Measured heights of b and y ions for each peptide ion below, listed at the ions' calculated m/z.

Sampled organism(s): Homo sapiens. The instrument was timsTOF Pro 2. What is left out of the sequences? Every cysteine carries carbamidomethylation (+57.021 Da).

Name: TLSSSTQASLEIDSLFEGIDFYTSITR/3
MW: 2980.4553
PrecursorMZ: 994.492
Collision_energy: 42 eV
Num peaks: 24
276.167 43 y2
389.251 12 y3
476.235 48 b5
476.283 13 y4
558.290 27 y9^2
577.283 14 b6
577.330 100 y5
705.341 51 b7
724.856 74 y12^2
740.394 65 y6
776.378 27 b8
863.411 71 b9
887.462 14 y7
976.495 12 b10
1002.489 93 y8
1003.491 97 y17^2
1105.537 12 b11
1115.573 42 y9
1172.595 59 y10
1218.621 28 b12
1301.637 29 y11
1333.648 24 b13
1420.680 12 b14
1448.706 40 y12

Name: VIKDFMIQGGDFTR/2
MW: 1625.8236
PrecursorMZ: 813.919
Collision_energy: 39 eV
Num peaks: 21
276.167 34 y2
341.255 33 b3
423.235 16 y3
456.282 74 b4
538.262 5 y4
595.283 30 y5
603.350 24 b5
652.305 100 y6
734.391 27 b6
780.363 90 y7
847.475 26 b7
893.448 57 y8
975.533 20 b8
1024.488 45 y9
1089.576 27 b10
1171.556 52 y10
1204.603 11 b11
1286.583 27 y11
1351.672 5 b12
1414.678 46 y12
1527.762 5 y13

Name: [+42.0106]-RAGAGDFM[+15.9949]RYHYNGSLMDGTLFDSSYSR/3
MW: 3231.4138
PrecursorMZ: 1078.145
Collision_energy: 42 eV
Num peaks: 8
871.379 60 b15^2
1075.505 28 y9
1079.465 50 b19^2
1185.034 70 y20^2
1258.552 93 y21^2
1260.065 100 b22^2
1332.086 13 y22^2
1389.600 13 y23^2

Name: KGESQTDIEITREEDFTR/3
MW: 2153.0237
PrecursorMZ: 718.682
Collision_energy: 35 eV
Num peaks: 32
315.166 29 b3
402.198 16 b4
423.235 100 y3
430.211 96 b8^2
527.252 69 y8^2
530.257 22 b5
538.262 31 y4
583.794 63 y9^2
631.305 16 b6
648.315 34 y10^2
667.305 57 y5
679.849 29 b12^2
704.857 76 y11^2
744.370 7 b13^2
746.332 80 b7
762.370 25 y12^2
796.347 9 y6
808.892 9 b14^2
812.894 41 y13^2
859.416 46 b8
866.405 41 b15^2
876.924 37 y14^2
920.440 49 y15^2
939.939 19 b16^2
952.448 51 y7
984.961 8 y16^2
988.458 22 b9
990.463 27 b17^2
1013.472 88 y17^2
1101.542 18 b10
1166.580 20 y9
1295.623 8 y10

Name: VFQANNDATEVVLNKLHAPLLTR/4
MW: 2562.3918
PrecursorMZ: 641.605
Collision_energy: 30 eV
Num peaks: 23
389.251 37 y3
404.245 66 y7^2
446.240 32 b4
524.835 56 y9^2
560.283 34 b5
581.856 32 y10^2
599.388 23 y5
638.398 100 y11^2
670.425 57 y6
687.933 9 y12^2
737.467 44 y13^2
801.988 71 y14^2
807.484 9 y7
852.512 92 y15^2
860.390 29 b8
920.568 46 y8
945.544 61 y17^2
1002.565 24 y18^2
1031.539 9 b19^2
1048.663 10 y9
1059.587 22 y19^2
1275.790 32 y11
1374.858 10 y12

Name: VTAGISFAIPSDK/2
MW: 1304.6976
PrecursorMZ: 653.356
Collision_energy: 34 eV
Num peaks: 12
329.182 34 b4
442.266 22 b5
446.225 100 y4
529.298 5 b6
559.309 21 y5
630.346 29 y6
777.414 14 y7
864.446 25 y8
977.530 4 y9
1034.552 20 y10
1105.589 21 y11
1206.636 4 y12

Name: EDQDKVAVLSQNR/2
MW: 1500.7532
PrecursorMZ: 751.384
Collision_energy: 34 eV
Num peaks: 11
373.135 73 b3
488.162 29 b4
504.252 68 y4
617.337 100 y5
715.326 62 b6
716.405 47 y6
786.363 12 b7
787.442 24 y7
885.431 49 b8
886.510 49 y8
1129.632 10 y10

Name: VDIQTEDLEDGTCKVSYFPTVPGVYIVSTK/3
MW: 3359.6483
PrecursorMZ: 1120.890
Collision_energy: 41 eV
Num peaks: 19
557.293 79 b5
630.864 55 y12^2
704.398 59 y13^2
801.362 41 b7
802.859 20 b14^2
852.393 25 b15^2
943.027 39 y17^2
963.551 23 y9
977.441 18 b17^2
1050.975 75 b18^2
1102.077 57 y20^2
1150.025 100 b20^2
1158.516 48 b10
1163.667 18 y11
1199.560 59 b21^2
1224.112 52 y22^2
1260.720 38 y12
1280.654 18 y23^2
1407.788 36 y13

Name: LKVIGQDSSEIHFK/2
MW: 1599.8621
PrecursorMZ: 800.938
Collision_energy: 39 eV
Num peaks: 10
294.181 46 y2
341.255 68 b3
454.339 44 b4
544.324 46 y4
673.367 38 y5
847.431 100 y7
962.458 92 y8
1057.552 44 b10
1147.538 44 y10
1359.690 35 y12